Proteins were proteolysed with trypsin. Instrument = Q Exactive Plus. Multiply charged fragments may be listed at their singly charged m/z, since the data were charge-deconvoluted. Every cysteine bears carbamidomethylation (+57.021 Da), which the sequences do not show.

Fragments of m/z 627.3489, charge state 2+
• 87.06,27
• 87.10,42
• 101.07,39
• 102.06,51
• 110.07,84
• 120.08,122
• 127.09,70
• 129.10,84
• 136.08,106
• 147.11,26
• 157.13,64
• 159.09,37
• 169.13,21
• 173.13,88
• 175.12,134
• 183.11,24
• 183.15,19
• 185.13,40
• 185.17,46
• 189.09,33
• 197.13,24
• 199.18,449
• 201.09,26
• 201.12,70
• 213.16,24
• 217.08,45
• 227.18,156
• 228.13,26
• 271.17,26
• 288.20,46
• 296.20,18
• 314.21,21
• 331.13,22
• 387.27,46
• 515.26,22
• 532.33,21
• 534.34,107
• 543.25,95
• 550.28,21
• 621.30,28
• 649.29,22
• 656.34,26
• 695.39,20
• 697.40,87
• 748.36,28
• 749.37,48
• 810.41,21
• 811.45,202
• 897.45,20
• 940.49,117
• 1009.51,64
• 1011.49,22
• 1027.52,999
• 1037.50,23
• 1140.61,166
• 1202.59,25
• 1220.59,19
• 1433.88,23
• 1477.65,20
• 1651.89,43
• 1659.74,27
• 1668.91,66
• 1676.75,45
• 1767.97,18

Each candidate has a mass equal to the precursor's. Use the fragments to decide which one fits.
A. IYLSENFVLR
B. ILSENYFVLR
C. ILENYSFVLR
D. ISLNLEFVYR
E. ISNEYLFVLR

The peptide is ILSENYFVLR (B). Number of matched b and y ions: 5 for A, 11 for B, 7 for C, 5 for D and 6 for E.

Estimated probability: 99%
Fragment matches:
87.06,imm. N
102.06,imm. E
120.08,imm. F
136.08,imm. Y
173.13,LS-CO internal
175.12,y1+
183.11,LS-H2O internal
185.17,VL-CO internal
189.09,SE-CO internal
199.18,a2+
201.12,LS internal
213.16,VL internal
217.08,SE internal
227.18,b2+
288.20,y2+
296.20,b3-H2O+
314.21,b3+
331.13,SEN internal
387.27,y3+
534.34,y4+
697.40,y5+
811.45,y6+
940.49,y7+
1009.51,y8-H2O+
1027.52,y8+
1140.61,y9+